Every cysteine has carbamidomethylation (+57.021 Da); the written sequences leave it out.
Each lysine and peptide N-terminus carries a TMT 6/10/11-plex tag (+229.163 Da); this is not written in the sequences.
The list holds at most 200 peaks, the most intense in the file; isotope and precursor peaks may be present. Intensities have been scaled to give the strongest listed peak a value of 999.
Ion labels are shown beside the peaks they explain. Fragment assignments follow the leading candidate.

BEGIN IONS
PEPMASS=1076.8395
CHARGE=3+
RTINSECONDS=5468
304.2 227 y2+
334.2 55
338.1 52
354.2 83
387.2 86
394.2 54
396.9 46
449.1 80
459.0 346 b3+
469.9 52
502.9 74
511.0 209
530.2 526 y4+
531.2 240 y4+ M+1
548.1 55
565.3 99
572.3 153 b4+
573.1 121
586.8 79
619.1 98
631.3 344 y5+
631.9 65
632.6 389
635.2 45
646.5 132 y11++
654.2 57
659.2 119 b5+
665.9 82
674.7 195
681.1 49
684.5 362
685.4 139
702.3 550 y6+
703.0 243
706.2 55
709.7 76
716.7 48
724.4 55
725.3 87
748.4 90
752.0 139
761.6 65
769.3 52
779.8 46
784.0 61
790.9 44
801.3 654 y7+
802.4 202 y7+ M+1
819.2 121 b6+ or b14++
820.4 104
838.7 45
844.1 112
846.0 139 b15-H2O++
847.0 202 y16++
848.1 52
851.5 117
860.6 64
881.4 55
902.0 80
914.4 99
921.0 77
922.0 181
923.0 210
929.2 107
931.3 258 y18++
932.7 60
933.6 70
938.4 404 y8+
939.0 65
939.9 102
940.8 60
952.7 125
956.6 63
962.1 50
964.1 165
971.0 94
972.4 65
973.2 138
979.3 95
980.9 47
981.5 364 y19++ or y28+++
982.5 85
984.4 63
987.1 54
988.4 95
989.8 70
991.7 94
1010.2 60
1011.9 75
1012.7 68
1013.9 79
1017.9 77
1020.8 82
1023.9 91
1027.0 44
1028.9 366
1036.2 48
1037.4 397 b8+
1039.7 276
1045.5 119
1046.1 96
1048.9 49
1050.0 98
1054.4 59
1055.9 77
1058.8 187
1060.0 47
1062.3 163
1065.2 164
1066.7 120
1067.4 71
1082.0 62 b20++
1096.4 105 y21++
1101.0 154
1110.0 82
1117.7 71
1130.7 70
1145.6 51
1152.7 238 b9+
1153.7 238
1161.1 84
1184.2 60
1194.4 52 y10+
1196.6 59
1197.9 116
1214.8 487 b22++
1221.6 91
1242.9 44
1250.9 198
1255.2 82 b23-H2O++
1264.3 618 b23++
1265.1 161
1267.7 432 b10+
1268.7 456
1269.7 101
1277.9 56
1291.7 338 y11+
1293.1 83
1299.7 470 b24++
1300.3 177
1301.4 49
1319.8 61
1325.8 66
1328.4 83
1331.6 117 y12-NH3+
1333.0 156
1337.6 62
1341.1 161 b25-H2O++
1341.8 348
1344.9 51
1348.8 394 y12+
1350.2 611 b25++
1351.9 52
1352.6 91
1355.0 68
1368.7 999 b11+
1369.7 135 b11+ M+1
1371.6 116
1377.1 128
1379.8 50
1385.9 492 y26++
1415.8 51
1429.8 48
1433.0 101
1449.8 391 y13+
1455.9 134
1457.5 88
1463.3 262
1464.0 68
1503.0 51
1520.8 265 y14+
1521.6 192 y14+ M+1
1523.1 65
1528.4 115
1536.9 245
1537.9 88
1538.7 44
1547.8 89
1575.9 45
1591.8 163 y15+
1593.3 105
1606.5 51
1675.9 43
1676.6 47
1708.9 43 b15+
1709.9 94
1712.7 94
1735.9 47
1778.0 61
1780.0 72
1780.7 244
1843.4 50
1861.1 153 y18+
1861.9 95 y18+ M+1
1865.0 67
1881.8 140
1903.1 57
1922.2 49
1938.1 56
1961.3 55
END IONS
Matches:
1) GGDLSCFADDTPATAATGPQQHVATPEER - 99%
Formula: C132[13C]4H211N38[15N]O50S | Monoisotopic mass: 3227.4992 Da | Matched intensity: 44% | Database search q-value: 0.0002 | Protein match: Uncharacterized protein (PAPYR_2808, A0ABQ8UP52) | Species: Paratrimastix pyriformis | Residues whose order the peaks leave open: G1-D3, C6-A8, P12-A13, P26-E27, E28-R29

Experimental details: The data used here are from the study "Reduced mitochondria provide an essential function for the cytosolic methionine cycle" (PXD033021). The sample material stems from Paratrimastix pyriformis. Digestion: trypsin. The peptide ions were fragmented by CID; the mass spectrometer was Orbitrap Fusion. Expect fragment mass errors of up to 0.5 m/z.